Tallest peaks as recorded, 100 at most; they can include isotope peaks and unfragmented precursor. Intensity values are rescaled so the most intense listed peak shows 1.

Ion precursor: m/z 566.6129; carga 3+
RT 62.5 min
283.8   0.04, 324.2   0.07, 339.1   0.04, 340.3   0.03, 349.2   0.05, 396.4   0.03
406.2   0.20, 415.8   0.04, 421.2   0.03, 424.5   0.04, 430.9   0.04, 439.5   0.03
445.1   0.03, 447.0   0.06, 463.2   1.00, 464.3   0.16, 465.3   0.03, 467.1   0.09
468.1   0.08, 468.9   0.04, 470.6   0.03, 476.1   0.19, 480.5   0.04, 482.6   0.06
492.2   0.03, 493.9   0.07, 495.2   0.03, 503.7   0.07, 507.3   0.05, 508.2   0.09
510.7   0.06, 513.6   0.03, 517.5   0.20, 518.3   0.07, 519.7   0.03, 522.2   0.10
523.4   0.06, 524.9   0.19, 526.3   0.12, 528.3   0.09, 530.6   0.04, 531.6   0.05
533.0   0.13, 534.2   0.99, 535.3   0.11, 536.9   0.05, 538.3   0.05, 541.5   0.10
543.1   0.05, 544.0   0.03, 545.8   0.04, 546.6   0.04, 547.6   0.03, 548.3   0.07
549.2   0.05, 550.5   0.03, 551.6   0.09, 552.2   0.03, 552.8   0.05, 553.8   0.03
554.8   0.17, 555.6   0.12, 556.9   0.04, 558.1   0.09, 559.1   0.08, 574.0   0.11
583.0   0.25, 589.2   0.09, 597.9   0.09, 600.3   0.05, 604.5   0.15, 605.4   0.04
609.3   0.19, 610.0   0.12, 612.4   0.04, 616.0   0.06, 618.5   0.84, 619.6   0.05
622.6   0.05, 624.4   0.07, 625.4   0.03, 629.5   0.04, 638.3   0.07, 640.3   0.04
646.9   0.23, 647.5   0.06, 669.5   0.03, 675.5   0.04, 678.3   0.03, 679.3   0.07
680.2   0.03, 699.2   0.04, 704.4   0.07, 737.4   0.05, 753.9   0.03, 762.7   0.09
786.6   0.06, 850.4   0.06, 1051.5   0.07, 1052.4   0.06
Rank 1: SSS[Phospho]PGKLLGSGLAGGSSR
Assignment confidence: medium
Alternatives: SS[Phospho]SPGKLLGSGLAGGSSR [very low]; S[Phospho]SSPGKLLGSGLAGGSSR [very low]
The peaks do not settle the modification site.
Fragment annotation (top candidate): 349.2 is y3+, 406.2 is y4+, 463.2 is y5+, 464.3 is y5+ iso1, 526.3 is b6-H3PO4+ or b11++, 574.0 is b12-H2O++, 583.0 is b12++, 597.9 is b14-H3PO4++, 609.3 is b13-H2O++, 618.5 is b13++, 624.4 is b6+, 625.4 is b6+ iso1, 646.9 is b14++, 704.4 is y8+, 737.4 is b7+, 762.7 is y16++ or b17++, 850.4 is b8+, 1051.5 is b11+, 1052.4 is b11+ iso1

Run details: Species of origin: Mus musculus. The peptides result from digestion with trypsin. Fragmentation was carried out by CID. Fragment m/z values are accurate only to about 0.5.